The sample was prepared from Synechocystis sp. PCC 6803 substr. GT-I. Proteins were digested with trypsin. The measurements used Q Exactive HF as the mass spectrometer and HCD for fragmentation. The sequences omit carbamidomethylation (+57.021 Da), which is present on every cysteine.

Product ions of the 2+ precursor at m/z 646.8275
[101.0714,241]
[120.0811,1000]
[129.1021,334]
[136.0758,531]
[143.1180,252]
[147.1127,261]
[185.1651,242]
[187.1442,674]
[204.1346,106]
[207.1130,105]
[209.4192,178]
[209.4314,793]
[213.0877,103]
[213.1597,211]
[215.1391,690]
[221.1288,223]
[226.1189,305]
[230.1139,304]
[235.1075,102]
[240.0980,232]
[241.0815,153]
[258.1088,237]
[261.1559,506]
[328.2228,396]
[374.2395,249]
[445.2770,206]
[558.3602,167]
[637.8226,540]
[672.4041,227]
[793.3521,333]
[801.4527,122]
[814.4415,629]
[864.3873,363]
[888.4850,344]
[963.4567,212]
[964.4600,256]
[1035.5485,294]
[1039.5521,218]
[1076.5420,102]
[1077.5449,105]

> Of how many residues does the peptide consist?
It has 11 residues.

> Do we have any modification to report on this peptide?
No, nothing to report.

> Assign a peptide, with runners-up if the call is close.
QEFSENLALNK
How sure: very strong, 99%

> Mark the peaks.
147.1127 y1, 261.1559 y2, 374.2395 y3, 445.2770 y4, 558.3602 y5, 672.4041 y6, 801.4527 y7, 888.4850 y8, 1035.5485 y9, 258.1088 b2, 129.1021 y1-H2O, 240.0980 b2-H2O, 241.0815 b2-NH3, 101.0714 a1, 230.1139 a2, 637.8226 prec-H2O(2+), 207.1130 FS-CO internal, 235.1075 FS internal, 120.0811 imm. F
Likely also present: TLLVAGCDTGVGK (2+, m/z 645.84): 204.1346 y2, 215.1391 b2, 328.2228 b3, 793.3521 y8, 864.3873 y9, 963.4567 y10, 1076.5420 y11